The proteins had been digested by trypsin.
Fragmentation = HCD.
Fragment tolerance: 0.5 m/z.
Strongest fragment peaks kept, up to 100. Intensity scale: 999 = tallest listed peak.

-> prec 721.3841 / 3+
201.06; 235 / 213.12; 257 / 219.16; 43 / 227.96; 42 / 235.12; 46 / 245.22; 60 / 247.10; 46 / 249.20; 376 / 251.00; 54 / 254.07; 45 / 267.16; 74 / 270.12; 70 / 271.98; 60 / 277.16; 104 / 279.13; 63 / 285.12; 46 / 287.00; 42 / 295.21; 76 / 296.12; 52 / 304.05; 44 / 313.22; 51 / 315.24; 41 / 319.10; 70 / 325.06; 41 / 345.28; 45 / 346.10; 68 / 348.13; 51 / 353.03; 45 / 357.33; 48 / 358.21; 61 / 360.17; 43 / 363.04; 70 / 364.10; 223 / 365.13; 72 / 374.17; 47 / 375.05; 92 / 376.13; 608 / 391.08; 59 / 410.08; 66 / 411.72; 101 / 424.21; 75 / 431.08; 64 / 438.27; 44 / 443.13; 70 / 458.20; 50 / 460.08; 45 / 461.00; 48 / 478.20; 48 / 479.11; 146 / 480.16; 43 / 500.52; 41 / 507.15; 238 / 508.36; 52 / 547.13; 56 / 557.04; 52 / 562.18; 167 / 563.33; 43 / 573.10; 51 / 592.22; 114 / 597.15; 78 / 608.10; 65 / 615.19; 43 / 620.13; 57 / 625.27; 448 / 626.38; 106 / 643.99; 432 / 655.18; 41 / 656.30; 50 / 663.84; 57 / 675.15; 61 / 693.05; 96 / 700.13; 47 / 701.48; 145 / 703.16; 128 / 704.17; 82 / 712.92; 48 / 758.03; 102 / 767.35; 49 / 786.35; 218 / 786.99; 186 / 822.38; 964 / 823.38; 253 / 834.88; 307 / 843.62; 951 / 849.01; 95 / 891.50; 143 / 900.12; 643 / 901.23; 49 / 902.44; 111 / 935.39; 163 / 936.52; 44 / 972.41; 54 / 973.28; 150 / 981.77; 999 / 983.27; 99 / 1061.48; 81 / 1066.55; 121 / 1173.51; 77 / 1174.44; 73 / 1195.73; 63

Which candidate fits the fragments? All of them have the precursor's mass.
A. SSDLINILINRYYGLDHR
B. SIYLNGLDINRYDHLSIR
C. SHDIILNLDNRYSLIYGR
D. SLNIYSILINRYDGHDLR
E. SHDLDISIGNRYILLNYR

Select B (SIYLNGLDINRYDHLSIR). Matched b and y ions by option: 4 for A, 13 for B, 1 for C, 8 for D and 1 for E.

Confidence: 0.99
Peaks accounted for:
y16++	981.77
y14++	843.62
y15++	900.12
y5	625.27
y10++	643.99
b2	201.06
b3	364.10
y13++	786.35
y11++	701.48
y5 M+1	626.38
y12++	758.03
y3	375.05
y9	1173.51
b3 M+1	365.13
b3-H2O	346.10